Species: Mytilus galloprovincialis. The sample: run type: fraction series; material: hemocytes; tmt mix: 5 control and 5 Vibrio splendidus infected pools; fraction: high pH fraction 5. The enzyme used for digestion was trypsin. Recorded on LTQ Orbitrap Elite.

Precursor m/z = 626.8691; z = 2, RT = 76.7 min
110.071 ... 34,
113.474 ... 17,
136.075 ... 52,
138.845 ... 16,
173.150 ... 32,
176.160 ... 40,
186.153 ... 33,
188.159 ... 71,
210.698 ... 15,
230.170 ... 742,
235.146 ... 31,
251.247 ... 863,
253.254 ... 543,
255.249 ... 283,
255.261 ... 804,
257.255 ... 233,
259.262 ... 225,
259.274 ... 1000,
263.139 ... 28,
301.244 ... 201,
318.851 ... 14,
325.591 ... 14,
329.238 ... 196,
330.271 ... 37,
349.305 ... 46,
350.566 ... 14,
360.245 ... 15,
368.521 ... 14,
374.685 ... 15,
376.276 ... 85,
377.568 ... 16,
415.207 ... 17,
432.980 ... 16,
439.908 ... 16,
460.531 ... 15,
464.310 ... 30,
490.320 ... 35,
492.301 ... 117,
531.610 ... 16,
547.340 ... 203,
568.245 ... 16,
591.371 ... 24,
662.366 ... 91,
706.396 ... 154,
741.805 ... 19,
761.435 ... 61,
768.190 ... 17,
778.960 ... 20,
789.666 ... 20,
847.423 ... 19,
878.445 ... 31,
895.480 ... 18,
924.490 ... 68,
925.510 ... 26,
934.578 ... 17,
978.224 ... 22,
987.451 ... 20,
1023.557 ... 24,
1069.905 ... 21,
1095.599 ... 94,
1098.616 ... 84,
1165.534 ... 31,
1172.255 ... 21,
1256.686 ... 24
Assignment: (tmt)-VYVDGGGK(tmt)
Chance of being right: 0.99
Modifications: a TMT 6/10/11-plex tag on the N-terminus and a TMT 6/10/11-plex tag on K8; Molecular formula: C51[13C]8H95N11[15N]2O16; Theoretical neutral mass: 1251.7229 Da; Precursor mass error: +0.6 ppm; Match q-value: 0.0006; Protein: Uncharacterized protein (MGAL_10B051089, A0A8B6C316); Protein's organism: Mytilus galloprovincialis; Measured neutral mass: 1251.724 Da; Order not shown by the fragments: none
Identified fragments:
110.071 ... 34 <?>,
113.474 ... 17 <?>,
136.075 ... 52 <immonium Y>,
138.845 ... 16 <?>,
173.150 ... 32 <?>,
176.160 ... 40 <?>,
186.153 ... 33 <?>,
188.159 ... 71 <?>,
210.698 ... 15 <?>,
230.170 ... 742 <whole tag>,
235.146 ... 31 <?>,
251.247 ... 863 <?>,
253.254 ... 543 <?>,
255.249 ... 283 <?>,
255.261 ... 804 <?>,
257.255 ... 233 <?>,
259.262 ... 225 <?>,
259.274 ... 1000 <?>,
263.139 ... 28 <?>,
301.244 ... 201 <a1>,
318.851 ... 14 <?>,
325.591 ... 14 <?>,
329.238 ... 196 <b1>,
330.271 ... 37 <?>,
349.305 ... 46 <?>,
350.566 ... 14 <?>,
360.245 ... 15 <?>,
368.521 ... 14 <?>,
374.685 ... 15 <?>,
376.276 ... 85 <y1>,
377.568 ... 16 <?>,
415.207 ... 17 <?>,
432.980 ... 16 <?>,
439.908 ... 16 <?>,
460.531 ... 15 <?>,
464.310 ... 30 <a2>,
490.320 ... 35 <y3>,
492.301 ... 117 <b2>,
531.610 ... 16 <?>,
547.340 ... 203 <y4>,
568.245 ... 16 <?>,
591.371 ... 24 <b3>,
662.366 ... 91 <y5>,
706.396 ... 154 <b4>,
741.805 ... 19 <?>,
761.435 ... 61 <y6>,
768.190 ... 17 <?>,
778.960 ... 20 <?>,
789.666 ... 20 <?>,
847.423 ... 19 <?>,
878.445 ... 31 <?>,
895.480 ... 18 <?>,
924.490 ... 68 <y7>,
925.510 ... 26 <?>,
934.578 ... 17 <?>,
978.224 ... 22 <?>,
987.451 ... 20 <?>,
1023.557 ... 24 <?>,
1069.905 ... 21 <?>,
1095.599 ... 94 <?>,
1098.616 ... 84 <?>,
1165.534 ... 31 <?>,
1172.255 ... 21 <?>,
1256.686 ... 24 <?>